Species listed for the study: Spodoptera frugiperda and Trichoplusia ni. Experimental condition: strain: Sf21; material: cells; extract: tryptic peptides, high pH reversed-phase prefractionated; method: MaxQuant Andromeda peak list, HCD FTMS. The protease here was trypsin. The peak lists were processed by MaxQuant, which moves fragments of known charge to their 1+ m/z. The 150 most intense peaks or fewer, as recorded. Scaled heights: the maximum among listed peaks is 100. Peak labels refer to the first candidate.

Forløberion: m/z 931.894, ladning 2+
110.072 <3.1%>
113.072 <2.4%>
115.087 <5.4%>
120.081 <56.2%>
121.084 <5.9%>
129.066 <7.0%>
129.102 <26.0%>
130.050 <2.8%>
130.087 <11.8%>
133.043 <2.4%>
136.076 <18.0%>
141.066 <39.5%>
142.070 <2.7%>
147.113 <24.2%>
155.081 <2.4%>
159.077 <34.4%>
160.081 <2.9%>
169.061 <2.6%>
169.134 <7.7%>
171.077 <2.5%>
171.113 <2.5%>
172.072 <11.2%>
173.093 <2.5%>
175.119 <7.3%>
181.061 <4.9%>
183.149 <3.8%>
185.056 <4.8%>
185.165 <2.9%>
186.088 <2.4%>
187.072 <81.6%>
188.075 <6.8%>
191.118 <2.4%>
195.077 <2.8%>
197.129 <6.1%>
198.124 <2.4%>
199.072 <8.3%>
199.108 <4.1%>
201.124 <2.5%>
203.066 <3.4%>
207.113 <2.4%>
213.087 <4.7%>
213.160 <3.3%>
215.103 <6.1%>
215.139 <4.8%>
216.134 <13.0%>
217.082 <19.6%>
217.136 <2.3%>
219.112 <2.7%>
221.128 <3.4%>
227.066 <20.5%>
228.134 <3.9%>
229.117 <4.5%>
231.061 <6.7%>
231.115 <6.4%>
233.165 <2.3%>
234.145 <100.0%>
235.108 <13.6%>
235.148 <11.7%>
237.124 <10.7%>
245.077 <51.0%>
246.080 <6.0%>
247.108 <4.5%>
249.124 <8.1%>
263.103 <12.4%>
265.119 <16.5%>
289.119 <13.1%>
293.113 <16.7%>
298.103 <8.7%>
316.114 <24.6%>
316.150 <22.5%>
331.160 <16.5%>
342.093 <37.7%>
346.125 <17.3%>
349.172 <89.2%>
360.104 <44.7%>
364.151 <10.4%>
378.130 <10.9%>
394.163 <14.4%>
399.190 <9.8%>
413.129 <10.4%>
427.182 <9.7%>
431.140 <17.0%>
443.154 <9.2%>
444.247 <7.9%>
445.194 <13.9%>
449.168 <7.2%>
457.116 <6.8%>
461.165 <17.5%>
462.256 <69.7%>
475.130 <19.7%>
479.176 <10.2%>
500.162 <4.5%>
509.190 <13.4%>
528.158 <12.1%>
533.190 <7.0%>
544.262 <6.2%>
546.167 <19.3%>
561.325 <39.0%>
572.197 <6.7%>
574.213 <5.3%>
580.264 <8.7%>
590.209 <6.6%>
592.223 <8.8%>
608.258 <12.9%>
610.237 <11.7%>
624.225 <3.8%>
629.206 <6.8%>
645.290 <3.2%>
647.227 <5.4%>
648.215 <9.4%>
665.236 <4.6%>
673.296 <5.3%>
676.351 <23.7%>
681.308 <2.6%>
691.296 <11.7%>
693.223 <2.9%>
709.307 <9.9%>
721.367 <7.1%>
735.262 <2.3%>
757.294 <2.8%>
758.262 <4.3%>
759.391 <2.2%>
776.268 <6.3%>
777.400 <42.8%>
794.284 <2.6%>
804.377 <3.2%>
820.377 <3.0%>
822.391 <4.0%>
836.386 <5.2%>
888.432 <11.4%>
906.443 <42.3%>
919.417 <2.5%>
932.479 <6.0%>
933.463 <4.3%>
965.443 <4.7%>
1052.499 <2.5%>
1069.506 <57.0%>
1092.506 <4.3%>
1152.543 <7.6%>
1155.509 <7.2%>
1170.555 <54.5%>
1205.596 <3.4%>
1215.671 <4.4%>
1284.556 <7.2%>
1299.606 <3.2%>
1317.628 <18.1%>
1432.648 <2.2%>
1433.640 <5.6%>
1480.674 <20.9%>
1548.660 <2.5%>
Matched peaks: 147.113 y1 +K; 234.145 y2 +S; 349.172 y3 +D; 462.256 y4 +I; 561.325 y5 +V; 676.351 y6 +D; 777.400 y7 +T; 906.443 y8 +E; 1069.506 y9 +Y; 1170.555 y10 +T; 1317.628 y11 +F; 1432.648 y12 +D; 187.072 b2 +AD; 316.114 b3 +E; 431.140 b4 +D; 546.167 b5 +D; 794.284 b7 +FT; 129.102 y1-H2O; 130.087 y1-NH3; 216.134 y2-H2O; 331.160 y3-H2O; 444.247 y4-H2O; 759.391 y7-H2O; 888.432 y8-H2O; 1152.543 y10-H2O; 1299.606 y11-H2O; 169.061 b2-H2O; 298.103 b3-H2O; 413.129 b4-H2O; 528.158 b5-H2O; 776.268 b7-H2O; 159.077 a2; 185.056 DS-H2O internal; 185.165 VI-CO internal; 199.072 TD-H2O internal; 201.124 ID-CO internal; 203.066 DS internal; 213.160 VI internal; 215.103 DV internal; 217.082 TD internal; 221.128 FT-CO internal; 227.066 DE-H2O internal; 229.117 ID internal; 231.061 DD internal; 231.115 FT-H2O internal; 235.108 DF-CO internal; 237.124 TY-CO internal; 245.077 DE internal; 247.108 TY-H2O internal; 249.124 FT internal; 263.103 DF internal; 265.119 TY internal; 293.113 YE internal; 316.150 TDV internal; 342.093 DED-H2O internal; 346.125 ETD internal; 360.104 DED internal; 364.151 DFT internal; 378.130 DDF internal; 394.163 TYE internal; 445.194 ETDV internal; 475.130 DEDD internal; 479.176 DDFT internal; 509.190 YETD internal; 120.081 imm F; 136.076 imm Y; 121.084 imm F iso1; 160.081 a2 iso1; 188.075 b2 iso1; 217.136 y2-H2O iso1; 235.148 y2 iso1; 246.080 DE internal iso1
Proposed sequence: ADEDDFTYETDVIDSK
Certainty: 99%
Modifications: none
Molecular formula: C79H115N17O35
Theoretical neutral mass: 1861.7741 Da
Intensity explained: 75%
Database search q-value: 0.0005
Measured neutral mass: 1861.773 Da
Residues whose order the peaks leave open: A1-D2